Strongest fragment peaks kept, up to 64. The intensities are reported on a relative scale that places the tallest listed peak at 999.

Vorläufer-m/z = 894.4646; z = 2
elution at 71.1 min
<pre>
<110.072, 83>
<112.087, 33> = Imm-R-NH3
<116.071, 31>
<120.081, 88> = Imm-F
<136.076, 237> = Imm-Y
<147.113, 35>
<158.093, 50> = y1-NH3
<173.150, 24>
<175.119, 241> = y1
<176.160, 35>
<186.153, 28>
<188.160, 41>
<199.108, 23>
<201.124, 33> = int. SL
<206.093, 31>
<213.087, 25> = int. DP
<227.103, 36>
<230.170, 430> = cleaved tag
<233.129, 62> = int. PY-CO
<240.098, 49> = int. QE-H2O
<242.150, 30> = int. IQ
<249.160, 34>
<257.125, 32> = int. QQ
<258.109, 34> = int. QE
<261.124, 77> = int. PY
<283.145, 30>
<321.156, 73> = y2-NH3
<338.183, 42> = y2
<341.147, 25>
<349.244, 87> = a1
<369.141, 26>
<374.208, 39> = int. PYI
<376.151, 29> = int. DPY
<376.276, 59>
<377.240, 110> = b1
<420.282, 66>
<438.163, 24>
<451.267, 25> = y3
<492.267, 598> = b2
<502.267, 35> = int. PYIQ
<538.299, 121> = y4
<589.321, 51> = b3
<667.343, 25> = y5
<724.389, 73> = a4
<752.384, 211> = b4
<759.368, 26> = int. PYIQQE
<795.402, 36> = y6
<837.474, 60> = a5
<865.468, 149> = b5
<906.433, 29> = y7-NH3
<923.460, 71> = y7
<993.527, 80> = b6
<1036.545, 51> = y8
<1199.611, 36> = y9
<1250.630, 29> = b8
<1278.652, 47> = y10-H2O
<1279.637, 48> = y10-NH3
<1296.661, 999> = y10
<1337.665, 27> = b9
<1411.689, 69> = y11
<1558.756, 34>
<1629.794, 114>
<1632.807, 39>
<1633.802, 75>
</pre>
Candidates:
1) [+229.1629]-FDPYIQQESLYR 0.99
Modifications: a TMT 6/10/11-plex tag on the N-terminus
Monoisotopic mass: 1786.9093 Da
Mass error: +3.0 ppm
Share of listed intensity explained: 84%
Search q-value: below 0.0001
Source protein: Large ribosomal subunit protein bL33m (mRpL33, Q9W4L1)
Position in protein: 45-56
Precursor neutral mass: 1786.915 Da
Order not fixed by the main ion series: none

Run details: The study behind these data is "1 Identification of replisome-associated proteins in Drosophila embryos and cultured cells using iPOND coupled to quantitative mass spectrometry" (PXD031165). Sample organism: Drosophila melanogaster. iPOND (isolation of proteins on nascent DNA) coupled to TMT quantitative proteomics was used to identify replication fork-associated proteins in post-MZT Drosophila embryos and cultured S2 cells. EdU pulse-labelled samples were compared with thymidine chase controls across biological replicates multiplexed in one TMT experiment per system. Recorded for this sample: extract: iPOND streptavidin pull-down of EdU-labelled nascent chromatin; multiplexed conditions: EdU pulse and thymidine chase replicates. Proteins were cut into peptides with trypsin. The fragmentation method was HCD.